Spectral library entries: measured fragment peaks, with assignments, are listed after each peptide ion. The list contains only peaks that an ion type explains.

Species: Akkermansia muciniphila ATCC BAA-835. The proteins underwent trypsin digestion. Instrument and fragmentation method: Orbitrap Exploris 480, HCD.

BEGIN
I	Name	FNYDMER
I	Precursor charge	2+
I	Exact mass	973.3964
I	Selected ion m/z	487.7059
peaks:
120.081 / 100 <immonium F>, 175.119 / 40 <y1>, 262.118 / 9 <b2>, 435.201 / 19 <y3>, 550.229 / 19 <y4>, 713.292 / 36 <y5>
810.304 / 14 <y6-NH3>, 827.338 / 21 <y6>
END
Probability correct: 99%